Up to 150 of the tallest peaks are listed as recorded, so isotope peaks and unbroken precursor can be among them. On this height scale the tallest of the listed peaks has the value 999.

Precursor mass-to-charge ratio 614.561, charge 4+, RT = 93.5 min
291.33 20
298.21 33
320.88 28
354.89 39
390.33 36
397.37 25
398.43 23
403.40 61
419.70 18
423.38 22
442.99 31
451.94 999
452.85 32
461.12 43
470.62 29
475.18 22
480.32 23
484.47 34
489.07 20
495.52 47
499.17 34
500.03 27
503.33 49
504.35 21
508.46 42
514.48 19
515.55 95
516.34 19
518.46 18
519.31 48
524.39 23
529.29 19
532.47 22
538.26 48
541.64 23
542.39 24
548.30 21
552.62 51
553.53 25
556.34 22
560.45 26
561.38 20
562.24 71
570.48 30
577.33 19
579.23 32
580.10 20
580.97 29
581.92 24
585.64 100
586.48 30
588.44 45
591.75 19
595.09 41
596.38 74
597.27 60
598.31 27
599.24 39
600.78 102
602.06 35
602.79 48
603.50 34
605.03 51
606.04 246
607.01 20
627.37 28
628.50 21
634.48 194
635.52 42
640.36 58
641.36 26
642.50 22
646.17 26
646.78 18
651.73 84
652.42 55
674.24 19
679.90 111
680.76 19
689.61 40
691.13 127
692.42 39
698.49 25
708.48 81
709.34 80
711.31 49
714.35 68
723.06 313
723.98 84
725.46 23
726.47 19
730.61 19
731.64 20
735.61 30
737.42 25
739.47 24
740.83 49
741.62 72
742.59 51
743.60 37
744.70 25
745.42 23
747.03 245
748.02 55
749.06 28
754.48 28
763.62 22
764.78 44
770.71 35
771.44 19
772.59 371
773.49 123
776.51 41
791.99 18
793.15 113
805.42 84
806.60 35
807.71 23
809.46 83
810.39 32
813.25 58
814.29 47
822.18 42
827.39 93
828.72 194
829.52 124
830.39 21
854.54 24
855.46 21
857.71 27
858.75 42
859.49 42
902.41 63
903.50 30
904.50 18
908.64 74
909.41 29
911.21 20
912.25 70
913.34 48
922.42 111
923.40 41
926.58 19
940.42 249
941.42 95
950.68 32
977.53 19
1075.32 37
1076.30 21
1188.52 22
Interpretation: GC[Carbamidomethyl]NSHWAVYIGKDEVVHLVGSK - 0.99
Modifications: carbamidomethylation on C2
Formula: C109H167N31O32S
Bonds covered: 11 of 21
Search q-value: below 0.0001
Measured neutral mass: 2454.215 Da
Residues the ladder does not order: G1-C2, N3-S4, H5-V8, K12-E14, V19-K22
Peak identities:
- 390.33: y4
- 503.33: y5
- 504.35: y5 isotope
- 515.55: y14^3
- 606.04: y11^2
- 634.48: y12^2
- 640.36: y6
- 641.36: y6 isotope
- 651.73: b17^3
- 679.90: y18^3
- 691.13: y13^2
- 739.47: y7
- 747.03: y20^3
- 772.59: y14^2
- 809.46: b14^2
- 1188.52: b10

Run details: The biological material was derived from Magallana gigas. Protein cleavage by trypsin. Fragmentation used: CID. Fragments were measured at unit resolution, so match them within 0.5 m/z.